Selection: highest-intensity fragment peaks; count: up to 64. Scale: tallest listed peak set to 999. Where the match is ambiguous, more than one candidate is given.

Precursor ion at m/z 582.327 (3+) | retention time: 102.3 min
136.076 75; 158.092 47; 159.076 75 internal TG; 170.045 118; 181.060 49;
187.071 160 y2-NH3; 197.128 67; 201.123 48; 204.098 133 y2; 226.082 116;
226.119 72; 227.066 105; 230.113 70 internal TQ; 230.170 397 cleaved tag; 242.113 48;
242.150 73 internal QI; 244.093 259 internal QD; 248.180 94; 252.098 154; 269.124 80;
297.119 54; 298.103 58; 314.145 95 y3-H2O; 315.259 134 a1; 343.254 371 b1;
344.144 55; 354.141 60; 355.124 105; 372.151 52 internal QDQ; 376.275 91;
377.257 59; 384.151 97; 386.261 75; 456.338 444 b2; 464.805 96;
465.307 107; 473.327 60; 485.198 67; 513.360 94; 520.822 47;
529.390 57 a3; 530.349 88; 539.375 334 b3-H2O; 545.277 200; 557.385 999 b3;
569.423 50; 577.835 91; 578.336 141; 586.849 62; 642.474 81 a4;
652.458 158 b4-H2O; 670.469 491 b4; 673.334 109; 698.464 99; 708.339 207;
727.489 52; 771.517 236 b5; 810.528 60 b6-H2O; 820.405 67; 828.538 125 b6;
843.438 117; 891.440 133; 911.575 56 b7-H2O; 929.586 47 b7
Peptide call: (+229.16)-IITITGTQDQIQNA
How sure: 0.99
Mods: a TMT 6/10/11-plex tag on the N-terminus
Formula: C72[13C]4H130N19[15N]O26
Theoretical neutral mass: 1743.9570 Da
Matched intensity: 58%
Species: Mus musculus
Measured neutral mass: 1743.959 Da

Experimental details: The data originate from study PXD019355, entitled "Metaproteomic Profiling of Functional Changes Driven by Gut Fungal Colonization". The sample was sourced from Mus musculus. Jejunal tissue lysed by bead-beating, trypsin digested, TMT 6-plex labelled, C18 nanoLC 120 min gradient, Orbitrap Fusion Lumos with MS2 and MS3 (SPS) acquisition. Sample details: material: jejunal tissue. The sample was digested using trypsin. MS2 spectra: HCD, acquired on Orbitrap Fusion Lumos.